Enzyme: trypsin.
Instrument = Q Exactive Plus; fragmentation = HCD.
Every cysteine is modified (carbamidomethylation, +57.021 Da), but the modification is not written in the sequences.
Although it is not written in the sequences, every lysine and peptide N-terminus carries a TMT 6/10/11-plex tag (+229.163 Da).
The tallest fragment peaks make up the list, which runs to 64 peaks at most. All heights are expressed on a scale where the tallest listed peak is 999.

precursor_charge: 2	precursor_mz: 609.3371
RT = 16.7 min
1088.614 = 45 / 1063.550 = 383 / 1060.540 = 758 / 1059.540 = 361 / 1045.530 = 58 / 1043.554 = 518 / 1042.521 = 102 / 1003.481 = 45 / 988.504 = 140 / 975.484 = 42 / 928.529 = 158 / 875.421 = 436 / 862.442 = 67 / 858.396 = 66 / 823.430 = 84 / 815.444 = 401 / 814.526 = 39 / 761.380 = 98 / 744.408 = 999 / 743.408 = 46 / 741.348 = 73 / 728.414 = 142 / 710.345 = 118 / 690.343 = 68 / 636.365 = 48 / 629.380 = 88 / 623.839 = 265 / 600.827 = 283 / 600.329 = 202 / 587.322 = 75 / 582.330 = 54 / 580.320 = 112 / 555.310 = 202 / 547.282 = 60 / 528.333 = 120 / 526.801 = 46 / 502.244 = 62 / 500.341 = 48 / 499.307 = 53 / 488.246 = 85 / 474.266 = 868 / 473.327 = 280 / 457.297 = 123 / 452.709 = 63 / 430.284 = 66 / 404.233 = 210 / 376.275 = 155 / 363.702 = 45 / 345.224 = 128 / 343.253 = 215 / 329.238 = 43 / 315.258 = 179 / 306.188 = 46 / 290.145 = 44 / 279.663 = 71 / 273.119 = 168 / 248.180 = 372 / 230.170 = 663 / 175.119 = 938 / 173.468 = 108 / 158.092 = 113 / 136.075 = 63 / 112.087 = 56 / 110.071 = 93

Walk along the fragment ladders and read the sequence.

The 2+ precursor at m/z 609.3371 corresponds to a neutral mass of 1216.660 Da.

Take water plus a proton (19.018) as the start and read the y series from the C-terminus:
y1 175.119: +156.101 = R
y2 290.145: +115.026 = D
y4 474.266: +184.121 = possibly A + L/I (order not shown)
y6 690.343: +216.077 = possibly D + T, or E + S (order not shown)
y7 761.380: +71.037 = A
y8 875.421: +114.041 = N
From the last y ion up to MH+: 342.25 = L/I with the terminal +229.16

b series, reading in from the N-terminus, initial value a proton (1.007):
b1 343.253: +342.246 = L/I with the terminal +229.16
b2 457.297: +114.044 = N
b3 528.333: +71.036 = A
b4 629.380: +101.047 = T
b5 744.408: +115.028 = D
b6 815.444: +71.036 = A
b7 928.529: +113.085 = L/I
b8 1043.554: +115.025 = D
Difference between MH+ less water and the last b ion: 156.10 = R

The match is the peptide INATDALDR. Its calculated mass is 1216.661 Da. The mass differences alone cannot distinguish L from I.

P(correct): 99%
Fragment assignments: {"y1": 175.119, "y2": 290.145, "y4": 474.266, "y6": 690.343, "y7": 761.380, "y8": 875.421, "b1": 343.253, "b2": 457.297, "b3": 528.333, "b4": 629.380, "b5": 744.408, "b6": 815.444, "b7": 928.529, "b8": 1043.554, "y1-NH3": 158.092, "y2-NH3": 273.119, "y8-NH3": 858.396, "a1": 315.258, "a3": 500.341, "prec-H2O++": 600.329, "prec-NH3++": 600.827, "imm R-NH3": 112.087, "intact tag": 230.170}